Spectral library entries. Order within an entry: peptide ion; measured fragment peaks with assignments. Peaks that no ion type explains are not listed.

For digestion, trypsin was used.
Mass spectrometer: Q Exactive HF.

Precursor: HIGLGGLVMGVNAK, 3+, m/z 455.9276
> 104.0526;28 (M immonium)
> 110.0710;80 (H immonium)
> 129.1017;53 (y1-H2O)
> 130.0860;15 (y1-NH3)
> 147.1121;28 (y1)
> 218.1492;19 (y2)
> 223.1547;27 (a2)
> 251.1500;27 (b2)
> 271.1383;22 (int. GVN)
> 288.1374;12 (int. VMG)
> 315.1661;21 (y3-NH3)
> 332.1920;29 (y3)
> 342.1769;13 (int. GVNA)
> 478.2744;11 (b5)
> 488.2805;100 (y5)
> 507.3055;20 (a6)
> 535.2968;94 (b6)
> 619.3226;94 (y6)
> 630.3691;13 (b7-H2O)
> 648.3809;90 (b7)
> 718.3917;18 (y7)
Est. probability: 99%

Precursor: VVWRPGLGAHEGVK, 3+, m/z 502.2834
> 110.0712;28 (H immonium)
> 129.1019;37 (y1-H2O)
> 130.0860;18 (y1-NH3)
> 147.1124;30 (y1)
> 159.0908;15 (W immonium)
> 171.1485;72 (a2)
> 199.1435;12 (b2)
> 303.2024;17 (y3)
> 432.2440;12 (y4)
> 630.3354;12 (b12^2)
> 644.8510;9 (y12-H2O^2)
> 645.3425;15 (y12-NH3^2)
> 653.8528;100 (y12^2)
> 697.3571;7 (y7)
> 703.3879;47 (y13^2)
> 964.5182;19 (y10)
Est. probability: 99%

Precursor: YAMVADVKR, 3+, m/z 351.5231
> 104.0528;9 (M immonium)
> 136.0751;100 (Y immonium)
> 143.1174;7 (int. VA-CO)
> 171.1115;6 (int. VA)
> 175.0894;18 (int. AM-CO)
> 175.1180;21 (y1)
> 201.6438;13 (y3^2)
> 203.0851;10 (int. AM)
> 203.1202;25 (int. MV-CO)
> 207.1118;20 (a2)
> 231.1152;5 (int. MV)
> 235.1066;7 (b2)
> 286.1394;2 (int. VAD)
> 286.1859;2 (y2-NH3)
> 294.6762;7 (y5^2)
> 302.1520;3 (int. AMV)
> 303.2129;11 (y2)
> 344.2097;5 (y6^2)
> 385.2559;2 (y3-NH3)
> 402.2814;19 (y3)
> 517.3080;12 (y4)
> 571.3157;2 (y5-NH3)
> 588.3415;59 (y5)
> 687.4109;29 (y6)
Est. probability: 99%

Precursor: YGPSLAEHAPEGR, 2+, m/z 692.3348
> 110.0712;29 (H immonium)
> 136.0752;31 (Y immonium)
> 175.1183;61 (y1)
> 232.1402;45 (y2)
> 387.1661;15 (b4-H2O)
> 458.2336;75 (y4)
> 529.2715;61 (y5)
> 533.7633;15 (y10^2)
> 582.2924;74 (y11^2)
> 610.8029;54 (y12^2)
> 666.3294;77 (y6)
> 795.3711;47 (y7)
> 866.4081;100 (y8)
> 979.4974;23 (y9)
Est. probability: 99%

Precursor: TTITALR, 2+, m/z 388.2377
> 158.0926;13 (y1-NH3)
> 175.1063;22 (a2)
> 175.1187;70 (y1)
> 185.0912;18 (b2-H2O)
> 203.1018;21 (b2)
> 271.1754;12 (y2-NH3)
> 288.2029;7 (y2)
> 359.2394;20 (y3)
> 460.2868;100 (y4)
> 573.3715;89 (y5)
> 674.4160;17 (y6)
Est. probability: 99%